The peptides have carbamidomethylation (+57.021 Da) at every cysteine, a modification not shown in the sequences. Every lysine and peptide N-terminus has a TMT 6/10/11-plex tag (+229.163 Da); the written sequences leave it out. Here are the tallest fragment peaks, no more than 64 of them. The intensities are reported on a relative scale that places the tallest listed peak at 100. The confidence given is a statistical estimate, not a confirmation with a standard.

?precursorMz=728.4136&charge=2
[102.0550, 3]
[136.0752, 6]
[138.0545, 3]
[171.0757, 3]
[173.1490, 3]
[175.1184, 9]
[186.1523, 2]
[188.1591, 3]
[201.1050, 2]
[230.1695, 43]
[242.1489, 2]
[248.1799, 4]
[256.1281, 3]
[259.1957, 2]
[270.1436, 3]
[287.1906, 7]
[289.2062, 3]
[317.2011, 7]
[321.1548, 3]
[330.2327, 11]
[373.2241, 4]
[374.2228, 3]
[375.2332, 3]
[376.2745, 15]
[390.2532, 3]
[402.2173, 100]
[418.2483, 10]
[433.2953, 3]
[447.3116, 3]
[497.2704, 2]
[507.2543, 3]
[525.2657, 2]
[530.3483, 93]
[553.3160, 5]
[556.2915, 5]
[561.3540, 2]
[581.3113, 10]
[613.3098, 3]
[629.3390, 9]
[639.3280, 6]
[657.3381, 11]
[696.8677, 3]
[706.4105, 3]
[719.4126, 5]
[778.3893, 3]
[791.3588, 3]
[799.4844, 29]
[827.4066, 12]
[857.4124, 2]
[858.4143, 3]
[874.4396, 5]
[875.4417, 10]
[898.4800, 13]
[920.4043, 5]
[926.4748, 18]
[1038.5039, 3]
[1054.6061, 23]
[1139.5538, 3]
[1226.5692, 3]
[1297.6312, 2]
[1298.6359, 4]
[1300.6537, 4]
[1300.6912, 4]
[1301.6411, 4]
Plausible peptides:
- GDPGTP[Oxidation]GVPGK (confidence 0.75)
Observed mass: 1454.813 Da
Explained peaks: 402.2173 -> b2, 530.3483 -> y3, 230.1695 -> whole tag, 799.4844 -> y6, 1054.6061 -> y9, 926.4748 -> b8, 376.2745 -> y1, 898.4800 -> a8, 827.4066 -> b7, 657.3381 -> b5, 629.3390 -> a5, 287.1906 -> b1, 639.3280 -> b5-H2O, 719.4126 -> prec-H2O++, 556.2915 -> b4, 256.1281 -> PGT internal, 171.0757 -> P[Oxidation]G internal, 433.2953 -> y2, 374.2228 -> a2, 270.1436 -> P[Oxidation]GV internal, 525.2657 -> PGTP[Oxidation]GV internal, 259.1957 -> a1

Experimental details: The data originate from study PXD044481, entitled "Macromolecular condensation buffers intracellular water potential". Taxonomy: Mus musculus. Conditions of this sample: material: primary lung fibroblasts; tmt channels: control, hypoosmotic, hyperosmotic, low temperature, high temperature (duplicates) mixed in one run. Cleavage enzyme: trypsin. Measured on Q Exactive (HCD).